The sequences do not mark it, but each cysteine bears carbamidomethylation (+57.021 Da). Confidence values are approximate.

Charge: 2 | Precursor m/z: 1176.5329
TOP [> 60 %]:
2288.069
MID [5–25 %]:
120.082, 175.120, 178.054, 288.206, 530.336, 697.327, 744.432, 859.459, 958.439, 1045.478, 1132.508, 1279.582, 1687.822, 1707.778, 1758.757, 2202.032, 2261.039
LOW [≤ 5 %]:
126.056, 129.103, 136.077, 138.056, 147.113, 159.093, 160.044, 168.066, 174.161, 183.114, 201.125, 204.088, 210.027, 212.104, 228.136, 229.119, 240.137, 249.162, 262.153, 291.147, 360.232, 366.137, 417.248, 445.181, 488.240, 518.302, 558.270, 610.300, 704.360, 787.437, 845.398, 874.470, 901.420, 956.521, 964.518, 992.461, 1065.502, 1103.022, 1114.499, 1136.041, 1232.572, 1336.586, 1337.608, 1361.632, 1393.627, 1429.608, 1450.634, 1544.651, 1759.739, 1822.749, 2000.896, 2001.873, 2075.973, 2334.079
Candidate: M(ox)ETASELGREEEDDVDLELR
Conf.: 99%
Mods: oxidation on M1
Elemental formula: C94H154N26O42S
Error: +3.3 ppm
Share of listed intensity explained: 17%
Bond coverage: 11 of 19
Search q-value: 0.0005
Protein: Pre-mRNA-splicing factor SYF1 (XAB2, Q9HCS7)
Residues whose order the peaks leave open: T3-E6, L7-R9, E11-D13, V15-D16
Annotation:
* 175.120 = y1
* 288.206 = y2
* 417.248 = y3
* 530.336 = y4
* 744.432 = y6
* 859.459 = y7
* 1232.572 = y10
* 1361.632 = y11
* 1687.822 = y14
* 2075.973 = y18
* 1103.022 = y19^2+
* 1822.749 = b16
* 1544.651 = b14-CH4SO

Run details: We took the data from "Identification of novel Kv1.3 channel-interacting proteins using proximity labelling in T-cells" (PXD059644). Sample species: Homo sapiens. Experimental condition: strain: Jurkat clone E6-1; material: cells; medium: RPMI-1640 with 10% FBS. The protease here was trypsin. The spectra were recorded on Q Exactive. Charge deconvolution was applied to those fragments whose charge was readable.